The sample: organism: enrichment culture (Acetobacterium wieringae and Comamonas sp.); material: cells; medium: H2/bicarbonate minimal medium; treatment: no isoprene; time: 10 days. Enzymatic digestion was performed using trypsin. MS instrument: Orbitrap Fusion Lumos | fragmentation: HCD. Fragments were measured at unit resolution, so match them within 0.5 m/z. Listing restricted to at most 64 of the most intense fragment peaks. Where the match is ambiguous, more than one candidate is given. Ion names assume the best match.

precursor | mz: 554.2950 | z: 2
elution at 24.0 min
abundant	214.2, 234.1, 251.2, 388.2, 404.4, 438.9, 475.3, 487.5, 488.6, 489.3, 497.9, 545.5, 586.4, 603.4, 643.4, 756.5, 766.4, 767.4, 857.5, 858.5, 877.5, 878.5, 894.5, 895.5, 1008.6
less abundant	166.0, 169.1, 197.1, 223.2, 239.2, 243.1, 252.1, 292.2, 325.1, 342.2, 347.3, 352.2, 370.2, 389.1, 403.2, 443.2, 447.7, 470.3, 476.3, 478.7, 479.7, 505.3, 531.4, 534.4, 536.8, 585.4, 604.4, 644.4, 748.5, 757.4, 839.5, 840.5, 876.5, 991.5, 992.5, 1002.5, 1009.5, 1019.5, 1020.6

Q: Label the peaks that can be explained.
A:
197.1: b2-NH3
214.2: b2
234.1: y2
325.1: b3-NH3
342.2: b3
347.3: y3
404.4: y4
447.7: y8^2
475.3: y5
476.3: y5+i
505.3: b4
545.5: p-H2O^2
603.4: y6
604.4: y6+i
748.5: y7-H2O
766.4: y7
767.4: y7+i
877.5: y8-NH3
894.5: y8
895.5: y8+i
991.5: y9-NH3
992.5: y9-NH3+i
1008.6: y9
1009.5: y9+i

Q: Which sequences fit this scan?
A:
#1 VNQYQAGISK, 0.99

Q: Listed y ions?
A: y2, y3, y4, y5, y6, y7, y8 and y9.